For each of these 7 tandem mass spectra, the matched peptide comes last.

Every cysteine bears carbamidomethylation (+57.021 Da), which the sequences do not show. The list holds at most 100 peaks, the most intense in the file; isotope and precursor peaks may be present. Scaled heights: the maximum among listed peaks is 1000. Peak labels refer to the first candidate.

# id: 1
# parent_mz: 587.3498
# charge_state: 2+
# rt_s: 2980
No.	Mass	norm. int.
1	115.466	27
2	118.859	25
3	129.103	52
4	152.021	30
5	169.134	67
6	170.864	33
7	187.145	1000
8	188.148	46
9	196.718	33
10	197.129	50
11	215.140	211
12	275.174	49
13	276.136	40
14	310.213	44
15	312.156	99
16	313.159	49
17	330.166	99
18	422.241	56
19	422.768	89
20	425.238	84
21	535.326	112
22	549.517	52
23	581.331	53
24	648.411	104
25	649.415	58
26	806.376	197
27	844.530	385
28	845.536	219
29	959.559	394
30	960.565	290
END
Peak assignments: y2 +QK 275.174, y3 +F 422.241, y4 +L 535.326, y5 +I 648.411, y7 +PV 844.530, y7++ 422.768, y8 +D 959.559, b2 +TI 215.140, b3 +D 330.166, y1-H2O 129.103, b2-H2O 197.129, b3-H2O 312.156, a2 187.145, internal FQ 276.136, internal PVI 310.213, internal IDPV 425.238, a2 13C 188.148, y5 13C 649.415, y7 13C 845.536, y8 13C 960.565
Putative peptide: TIDPVILFQK
Confidence in the match: very strong, 99%
Calculated mass: 1172.6805 Da
Error: +3.9 ppm
Residues whose order the peaks leave open: T1-I2, P4-V5, Q9-K10

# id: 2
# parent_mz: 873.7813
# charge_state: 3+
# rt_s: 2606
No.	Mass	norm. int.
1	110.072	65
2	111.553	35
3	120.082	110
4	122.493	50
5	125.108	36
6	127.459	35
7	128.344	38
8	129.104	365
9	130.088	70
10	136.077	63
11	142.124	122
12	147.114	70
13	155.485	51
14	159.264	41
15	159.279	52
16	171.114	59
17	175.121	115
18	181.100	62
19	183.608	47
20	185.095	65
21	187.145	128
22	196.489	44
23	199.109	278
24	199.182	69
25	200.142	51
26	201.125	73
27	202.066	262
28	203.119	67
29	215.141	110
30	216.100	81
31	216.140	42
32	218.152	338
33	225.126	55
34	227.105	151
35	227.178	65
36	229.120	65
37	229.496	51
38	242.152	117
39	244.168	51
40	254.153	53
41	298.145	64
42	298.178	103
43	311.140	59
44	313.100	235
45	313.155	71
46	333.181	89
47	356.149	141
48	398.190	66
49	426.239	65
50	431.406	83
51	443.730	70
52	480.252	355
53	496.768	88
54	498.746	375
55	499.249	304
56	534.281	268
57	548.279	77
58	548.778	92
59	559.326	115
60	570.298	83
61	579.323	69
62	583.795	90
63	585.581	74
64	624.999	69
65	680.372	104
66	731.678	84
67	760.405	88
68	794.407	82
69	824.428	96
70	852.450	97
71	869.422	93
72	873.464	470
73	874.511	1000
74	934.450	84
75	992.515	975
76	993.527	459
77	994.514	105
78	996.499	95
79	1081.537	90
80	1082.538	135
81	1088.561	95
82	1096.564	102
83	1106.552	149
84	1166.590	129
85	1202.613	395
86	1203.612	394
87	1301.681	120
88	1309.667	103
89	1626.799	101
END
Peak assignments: y1 +K 147.114, y2 +A 218.152, y3 +D 333.181, y4 +F 480.252, y5 +V 579.323, y6 +T 680.372, y7 +N 794.407, y9 +PT 992.515, y9++ 496.768, y10 +N 1106.552, y1-H2O 129.104, y1-NH3 130.088, y2-H2O 200.142, y2-NH3 201.125, y10-H2O 1088.561, parent-CH4SO+++ 852.450, internal NPT 313.155, imm(F) 120.082, y9 13C 993.527
Putative peptide: ERLIGDAAKNQVAM[Oxidation]NPTNTVFDAK
Confidence in the match: strong, 90%
Calculated mass: 2618.3122 Da
Error: +3.7 ppm
Residues whose order the peaks leave open: E1-M14, P16-T17

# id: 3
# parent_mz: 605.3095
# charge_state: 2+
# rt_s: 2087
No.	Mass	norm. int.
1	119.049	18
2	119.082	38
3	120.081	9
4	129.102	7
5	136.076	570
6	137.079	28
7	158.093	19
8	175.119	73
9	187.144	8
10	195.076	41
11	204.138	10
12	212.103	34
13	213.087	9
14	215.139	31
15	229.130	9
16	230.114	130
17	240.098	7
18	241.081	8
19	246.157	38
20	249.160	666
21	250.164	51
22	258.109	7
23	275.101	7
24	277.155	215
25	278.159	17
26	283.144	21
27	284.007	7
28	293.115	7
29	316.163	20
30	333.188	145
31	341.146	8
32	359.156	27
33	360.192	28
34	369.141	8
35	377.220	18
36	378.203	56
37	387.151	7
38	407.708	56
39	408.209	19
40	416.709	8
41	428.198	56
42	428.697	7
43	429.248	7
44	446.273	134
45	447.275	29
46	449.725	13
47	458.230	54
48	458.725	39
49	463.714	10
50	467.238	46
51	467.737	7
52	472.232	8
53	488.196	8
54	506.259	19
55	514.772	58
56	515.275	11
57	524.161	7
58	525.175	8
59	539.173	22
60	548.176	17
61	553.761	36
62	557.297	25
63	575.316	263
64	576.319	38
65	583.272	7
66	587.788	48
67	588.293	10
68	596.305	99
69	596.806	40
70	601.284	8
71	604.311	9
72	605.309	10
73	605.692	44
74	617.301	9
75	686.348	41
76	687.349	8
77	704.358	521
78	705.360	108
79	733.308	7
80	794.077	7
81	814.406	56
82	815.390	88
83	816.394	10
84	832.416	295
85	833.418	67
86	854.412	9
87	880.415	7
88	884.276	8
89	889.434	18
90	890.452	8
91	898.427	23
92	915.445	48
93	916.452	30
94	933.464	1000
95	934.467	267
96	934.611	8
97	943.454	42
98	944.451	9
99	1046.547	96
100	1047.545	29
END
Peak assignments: y1 +R 175.119, y2 +A 246.157, y3 +S 333.188, y4 +L 446.273, y5 +E 575.316, y6 +E 704.358, y7 +Q 832.416, y7++ 416.709, y8 +T 933.464, y8++ 467.238, y9 +L 1046.547, b2 +YL 277.155, b3 +T 378.203, b4 +Q 506.259, y1-NH3 158.093, y2-NH3 229.130, y3-NH3 316.163, y4-NH3 429.248, y6-H2O 686.348, y7-H2O 814.406, y7-NH3 815.390, y7-H2O++ 407.708, y8-H2O 915.445, y8-H2O++ 458.230, y8-NH3++ 458.725, y9-H2O++ 514.772, b3-H2O 360.192, a2 249.160, parent-H2O++ 596.305, parent++ 605.309, internal LT-CO 187.144, internal TQ-H2O 212.103, internal LT 215.139, internal TQ 230.114, internal QE-H2O 240.098, internal QE 258.109, internal TQE-H2O 341.146, internal TQE 359.156, internal QEE-H2O 369.141, internal QEE 387.151, internal TQEE 488.196, imm(Y) 136.076, imm(Y) 13C 137.079, a2 13C 250.164, b2 13C 278.159, y7-H2O++ 13C 408.209, y4 13C 447.275, y8++ 13C 467.737, y9-H2O++ 13C 515.275, y5 13C 576.319, parent-H2O++ 13C 596.806, y6-H2O 13C 687.349, y6 13C 705.360, y7-NH3 13C 816.394, y7 13C 833.418, y8-H2O 13C 916.452, y8 13C 934.467, y9 13C 1047.545
Putative peptide: YLTQEELSAR
Confidence in the match: very strong, 99%
Calculated mass: 1208.6037 Da
Error: +0.6 ppm
Residues whose order the peaks leave open: none

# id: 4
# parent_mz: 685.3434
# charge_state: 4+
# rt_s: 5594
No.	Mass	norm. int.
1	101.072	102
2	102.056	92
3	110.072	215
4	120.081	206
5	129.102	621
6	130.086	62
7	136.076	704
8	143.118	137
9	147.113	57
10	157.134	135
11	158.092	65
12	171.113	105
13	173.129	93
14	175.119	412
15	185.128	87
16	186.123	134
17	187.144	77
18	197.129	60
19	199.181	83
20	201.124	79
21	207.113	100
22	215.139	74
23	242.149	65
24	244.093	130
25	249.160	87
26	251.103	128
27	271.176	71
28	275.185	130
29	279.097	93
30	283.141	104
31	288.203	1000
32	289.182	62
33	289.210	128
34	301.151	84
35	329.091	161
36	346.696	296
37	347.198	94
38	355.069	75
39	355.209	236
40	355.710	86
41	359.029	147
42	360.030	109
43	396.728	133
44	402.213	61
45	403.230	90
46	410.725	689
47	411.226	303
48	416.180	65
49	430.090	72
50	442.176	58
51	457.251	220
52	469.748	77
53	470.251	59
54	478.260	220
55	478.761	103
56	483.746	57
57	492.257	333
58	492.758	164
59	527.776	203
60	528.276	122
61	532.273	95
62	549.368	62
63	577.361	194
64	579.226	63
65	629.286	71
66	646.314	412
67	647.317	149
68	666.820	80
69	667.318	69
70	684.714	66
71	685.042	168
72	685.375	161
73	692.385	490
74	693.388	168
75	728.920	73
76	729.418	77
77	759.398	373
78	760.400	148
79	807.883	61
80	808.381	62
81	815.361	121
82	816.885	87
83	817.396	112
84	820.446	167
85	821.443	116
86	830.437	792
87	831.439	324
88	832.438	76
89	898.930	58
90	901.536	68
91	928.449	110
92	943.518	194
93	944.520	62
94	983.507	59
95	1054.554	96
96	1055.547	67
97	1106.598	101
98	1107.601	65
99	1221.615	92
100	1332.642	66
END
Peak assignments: y1 +R 175.119, y2 +L 288.203, y3 +D 403.230, y4 +E 532.273, y5 +N 646.314, y6 +L 759.398, y7 +A 830.437, y8 +I 943.518, y10 +DY 1221.615, b5 577.361, b5++ 289.182, b6 +D 692.385, b6++ 346.696, b7 +Q 820.446, b7++ 410.725, b8 +Y 983.507, b8++ 492.257, b9 +A 1054.554, b9++ 527.776, b11 +YD 1332.642, b11++ 666.820, b14++ +GKD 816.885, y1-NH3 158.092, y2-NH3 271.176, y5-NH3 629.286, b7-NH3++ 402.213, b8-NH3++ 483.746, b14-H2O++ 807.883, a2 199.181, internal IA-CO 157.134, internal IA 185.128, internal GK 186.123, internal DQ 244.093, internal YD-CO 251.103, internal YD 279.097, internal DGK 301.151, internal DGKD 416.180, imm(Q) 101.072, imm(E) 102.056, imm(H) 110.072, imm(Y) 136.076, y2 13C 289.210, b6++ 13C 347.198, b7++ 13C 411.226, b8++ 13C 492.758, b9++ 13C 528.276, y5 13C 647.317, b11++ 13C 667.318, b6 13C 693.388, y6 13C 760.400, b14-H2O++ 13C 808.381, b7 13C 821.443, y7 13C 831.439, y7 13C2 832.438, y8 13C 944.520
Putative peptide: LLRGHDQYAYDGKDYIALNEDLR
Confidence in the match: strong, 85%
Calculated mass: 2737.3460 Da
Error: -0.5 ppm
Residues whose order the peaks leave open: L1-H5, Y10-D11, G12-K13

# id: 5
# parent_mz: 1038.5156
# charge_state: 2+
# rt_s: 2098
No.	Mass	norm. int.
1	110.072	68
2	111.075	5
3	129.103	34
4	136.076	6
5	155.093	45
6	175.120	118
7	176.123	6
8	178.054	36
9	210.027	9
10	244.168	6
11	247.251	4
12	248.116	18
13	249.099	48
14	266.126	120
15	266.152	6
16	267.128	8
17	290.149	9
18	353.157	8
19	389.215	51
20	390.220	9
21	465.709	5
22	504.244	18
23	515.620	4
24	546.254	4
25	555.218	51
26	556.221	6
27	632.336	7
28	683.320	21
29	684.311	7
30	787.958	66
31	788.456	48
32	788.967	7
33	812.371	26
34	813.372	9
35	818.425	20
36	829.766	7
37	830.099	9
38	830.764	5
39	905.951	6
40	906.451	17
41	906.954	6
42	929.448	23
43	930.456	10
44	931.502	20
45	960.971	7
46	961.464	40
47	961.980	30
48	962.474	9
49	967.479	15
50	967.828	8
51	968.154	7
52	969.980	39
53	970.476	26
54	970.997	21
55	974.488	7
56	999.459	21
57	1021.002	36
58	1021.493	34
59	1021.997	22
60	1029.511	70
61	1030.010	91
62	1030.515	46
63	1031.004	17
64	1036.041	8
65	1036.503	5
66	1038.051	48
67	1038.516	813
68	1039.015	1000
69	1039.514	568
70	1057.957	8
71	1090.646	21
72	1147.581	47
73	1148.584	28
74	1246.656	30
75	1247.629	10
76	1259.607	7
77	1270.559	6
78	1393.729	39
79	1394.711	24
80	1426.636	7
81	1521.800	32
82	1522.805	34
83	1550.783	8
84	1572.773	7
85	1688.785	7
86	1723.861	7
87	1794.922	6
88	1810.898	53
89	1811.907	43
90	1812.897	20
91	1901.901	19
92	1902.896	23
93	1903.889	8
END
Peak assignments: y1 +R 175.120, y2 +D 290.149, y3 +V 389.215, y4 +D 504.244, y5 +K 632.336, y6 +W 818.425, y7 +L 931.502, y9 +SE 1147.581, y10 +V 1246.656, y11 +F 1393.729, y12 +K 1521.800, y14 +SD 1723.861, y15 +S 1810.898, y15++ 905.951, y16++ +Q 969.980, b2 +HQ 266.126, b3 +S 353.157, b5 +SD 555.218, b6 +K 683.320, b8 +FV 929.448, b13 1572.773, b16 +DVD 1901.901, y16-H2O++ 960.971, y16-NH3++ 961.464, b2-H2O 248.116, b2-NH3 249.099, b7-H2O 812.371, b9-NH3 999.459, parent-H2O++ 1029.511, parent++ 1038.516, imm(H) 110.072, imm(H) 13C 111.075, y1 13C 176.123, b2 13C 267.128, y3 13C 390.220, b5 13C 556.221, b7-H2O 13C 813.372, b8 13C 930.456, y16++ 13C 970.476, parent-H2O++ 13C 1030.010, parent-H2O++ 13C2 1030.515, parent++ 13C 1039.015, parent++ 13C2 1039.514, y9 13C 1148.584, y12 13C 1522.805, y15 13C 1811.907, y15 13C2 1812.897, b16 13C 1902.896, b16 13C2 1903.889
Putative peptide: HQSSDKFVSELWKDVDR
Confidence in the match: very strong, 99%
Calculated mass: 2075.0072 Da
Error: +4.5 ppm
Residues whose order the peaks leave open: S4-D5, S9-E10

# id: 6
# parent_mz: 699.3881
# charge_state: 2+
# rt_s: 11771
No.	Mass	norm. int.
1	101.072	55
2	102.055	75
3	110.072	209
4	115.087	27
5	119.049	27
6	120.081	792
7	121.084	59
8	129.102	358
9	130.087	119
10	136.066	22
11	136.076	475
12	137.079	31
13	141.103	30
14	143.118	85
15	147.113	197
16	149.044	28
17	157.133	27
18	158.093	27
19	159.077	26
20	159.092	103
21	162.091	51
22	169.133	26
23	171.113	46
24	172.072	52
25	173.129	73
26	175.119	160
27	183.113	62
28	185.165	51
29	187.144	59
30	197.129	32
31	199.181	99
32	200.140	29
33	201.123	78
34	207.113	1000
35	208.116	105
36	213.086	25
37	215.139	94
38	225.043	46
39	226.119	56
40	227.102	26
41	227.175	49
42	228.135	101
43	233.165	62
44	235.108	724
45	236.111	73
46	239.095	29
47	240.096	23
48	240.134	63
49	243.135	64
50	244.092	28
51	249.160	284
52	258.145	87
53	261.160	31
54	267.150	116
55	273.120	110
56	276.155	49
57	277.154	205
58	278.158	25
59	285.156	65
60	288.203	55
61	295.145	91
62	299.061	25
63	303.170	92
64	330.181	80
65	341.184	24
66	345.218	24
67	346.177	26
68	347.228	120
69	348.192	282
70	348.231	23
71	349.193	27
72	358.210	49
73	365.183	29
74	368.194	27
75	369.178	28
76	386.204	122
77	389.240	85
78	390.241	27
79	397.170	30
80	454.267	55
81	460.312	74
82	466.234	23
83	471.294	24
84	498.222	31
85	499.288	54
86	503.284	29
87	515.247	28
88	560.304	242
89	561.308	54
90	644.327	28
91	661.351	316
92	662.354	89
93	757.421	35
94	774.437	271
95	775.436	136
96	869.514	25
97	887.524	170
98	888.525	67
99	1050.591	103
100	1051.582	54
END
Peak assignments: y1 +K 147.113, y2 +E 276.155, y3 +L 389.240, y4 +N 503.284, y5 +G 560.304, y6 +T 661.351, y7 +I 774.437, y8 +L 887.524, y9 +Y 1050.591, b2 +SF 235.108, b3 +L 348.192, y1-H2O 129.102, y1-NH3 130.087, y2-H2O 258.145, y6-NH3 644.327, y8-H2O 869.514, b3-H2O 330.181, a2 207.113, internal TG 159.077, internal GN 172.072, internal IT-CO 187.144, internal IT-H2O 197.129, internal LI-CO 199.181, internal NL-CO 200.140, internal IT 215.139, internal LI 227.175, internal NL 228.135, internal FL-CO 233.165, internal LE 243.135, internal LY-CO 249.160, internal FL 261.160, internal TGN 273.120, internal LY 277.154, internal GNL 285.156, internal ITGN 386.204, internal LYL 390.241, imm(E) 102.055, imm(F) 120.081, imm(Y) 136.076, imm(F) 13C 121.084, imm(Y) 13C 137.079, a2 13C 208.116, b2 13C 236.111, internal LY 13C 278.158, b3 13C 349.193, y5 13C 561.308, y6 13C 662.354, y7 13C 775.436, y8 13C 888.525
Putative peptide: SFLYLITGNLEK
Confidence in the match: very strong, 99%
Calculated mass: 1396.7602 Da
Error: +1.0 ppm
Residues whose order the peaks leave open: S1-F2

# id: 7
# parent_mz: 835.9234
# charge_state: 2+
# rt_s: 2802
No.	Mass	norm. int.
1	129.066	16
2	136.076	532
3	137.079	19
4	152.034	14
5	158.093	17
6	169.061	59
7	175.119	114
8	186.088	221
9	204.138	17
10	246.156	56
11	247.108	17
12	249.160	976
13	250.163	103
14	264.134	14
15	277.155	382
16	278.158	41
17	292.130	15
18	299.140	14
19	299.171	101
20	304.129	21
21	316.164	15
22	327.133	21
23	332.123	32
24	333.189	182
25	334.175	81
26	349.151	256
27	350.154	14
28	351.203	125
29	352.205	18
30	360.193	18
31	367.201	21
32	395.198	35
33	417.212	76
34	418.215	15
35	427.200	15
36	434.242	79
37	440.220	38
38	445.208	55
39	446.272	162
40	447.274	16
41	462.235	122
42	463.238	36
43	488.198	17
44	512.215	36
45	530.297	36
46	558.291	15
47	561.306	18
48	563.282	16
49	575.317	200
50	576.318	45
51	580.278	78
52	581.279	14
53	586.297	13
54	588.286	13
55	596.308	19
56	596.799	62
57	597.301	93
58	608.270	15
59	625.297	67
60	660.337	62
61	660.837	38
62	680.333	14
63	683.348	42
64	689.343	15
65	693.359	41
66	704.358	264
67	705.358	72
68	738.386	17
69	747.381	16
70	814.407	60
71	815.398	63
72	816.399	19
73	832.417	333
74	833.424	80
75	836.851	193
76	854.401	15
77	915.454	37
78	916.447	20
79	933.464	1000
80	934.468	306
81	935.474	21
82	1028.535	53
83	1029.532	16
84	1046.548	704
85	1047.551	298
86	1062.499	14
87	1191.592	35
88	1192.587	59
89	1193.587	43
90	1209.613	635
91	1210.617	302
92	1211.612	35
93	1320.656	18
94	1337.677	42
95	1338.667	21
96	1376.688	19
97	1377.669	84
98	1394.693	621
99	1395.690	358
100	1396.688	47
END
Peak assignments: y1 +R 175.119, y2 +A 246.156, y3 +S 333.189, y4 +L 446.272, y5 +E 575.317, y6 +E 704.358, y7 +Q 832.417, y8 +T 933.464, y9 +L 1046.548, y10 +Y 1209.613, y11 +Q 1337.677, y12 +G 1394.693, b2 +YI 277.155, b3 +G 334.175, b4 +Q 462.235, b5 +Y 625.297, b6 +L 738.386, y1-NH3 158.093, y5-NH3 558.291, y7-H2O 814.407, y7-NH3 815.398, y8-H2O 915.454, y9-H2O 1028.535, y10-H2O 1191.592, y10-NH3 1192.587, y10-H2O++ 596.308, y10-NH3++ 596.799, y11-H2O++ 660.337, y12-H2O 1376.688, y12-NH3 1377.669, y12-NH3++ 689.343, b3-H2O 316.164, b4-NH3 445.208, b5-NH3 608.270, b11-H2O 1320.656, a2 249.160, a4 434.242, a5 597.301, internal GQ 186.088, internal QY-CO 264.134, internal QY 292.130, internal IGQ 299.171, internal GQY 349.151, internal TQEE 488.198, imm(Y) 136.076, imm(Y) 13C 137.079, a2 13C 250.163, b2 13C 278.158, internal GQY 13C 350.154, y4 13C 447.274, b4 13C 463.238, y5 13C 576.318, y11-H2O++ 13C 660.837, y6 13C 705.358, y7-NH3 13C 816.399, y7 13C 833.424, y8 13C 934.468, y8 13C2 935.474, y9-H2O 13C 1029.532, y9 13C 1047.551, y10-NH3 13C 1193.587, y10 13C 1210.617, y10 13C2 1211.612, y12 13C 1395.690, y12 13C2 1396.688
Putative peptide: YIGQYLTQEELSAR
Confidence in the match: very strong, 99%
Calculated mass: 1669.8312 Da
Error: +0.7 ppm
Residues whose order the peaks leave open: Y1-I2

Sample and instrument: The origin of the sample is Homo sapiens. Fragmentation = HCD.